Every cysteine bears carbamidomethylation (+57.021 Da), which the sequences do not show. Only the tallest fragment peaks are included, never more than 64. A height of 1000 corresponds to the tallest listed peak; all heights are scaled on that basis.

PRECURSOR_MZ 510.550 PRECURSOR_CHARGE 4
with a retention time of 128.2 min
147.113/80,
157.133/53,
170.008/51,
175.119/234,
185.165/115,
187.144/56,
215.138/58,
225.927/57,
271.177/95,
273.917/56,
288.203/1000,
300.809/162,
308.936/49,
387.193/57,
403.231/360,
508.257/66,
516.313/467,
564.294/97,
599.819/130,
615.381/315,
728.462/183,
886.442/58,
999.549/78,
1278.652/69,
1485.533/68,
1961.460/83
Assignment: LGAEHLQHLQAILVLDLR [99%]
Mods: none; Elemental formula: C92H155N27O25; Monoisotopic mass: 2038.1687 Da; Matched intensity: 75%; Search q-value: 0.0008; Protein's organism: Rattus norvegicus
What each peak is:
147.113/80 = n/a,
157.133/53 = n/a,
170.008/51 = n/a,
175.119/234 = y1,
185.165/115 = n/a,
187.144/56 = n/a,
215.138/58 = n/a,
225.927/57 = n/a,
271.177/95 = y2-NH3,
273.917/56 = n/a,
288.203/1000 = y2,
300.809/162 = n/a,
308.936/49 = n/a,
387.193/57 = n/a,
403.231/360 = y3,
508.257/66 = b5,
516.313/467 = y4,
564.294/97 = b10^2+,
599.819/130 = b11^2+,
615.381/315 = y5,
728.462/183 = y6,
886.442/58 = b8,
999.549/78 = b9,
1278.652/69 = n/a,
1485.533/68 = n/a,
1961.460/83 = n/a

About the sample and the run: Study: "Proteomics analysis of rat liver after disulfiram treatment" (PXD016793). This one is from Rattus norvegicus. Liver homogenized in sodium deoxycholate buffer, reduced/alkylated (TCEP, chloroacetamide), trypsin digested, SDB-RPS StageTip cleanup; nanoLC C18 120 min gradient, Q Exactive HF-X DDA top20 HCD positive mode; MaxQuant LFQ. Experimental condition: strain: Sprague-Dawley; material: liver; treatment: disulfiram; dose: 100 mg/kg body weight; medium: standard diet; time: 12 weeks. Digest: trypsin. Fragmentation technique: HCD.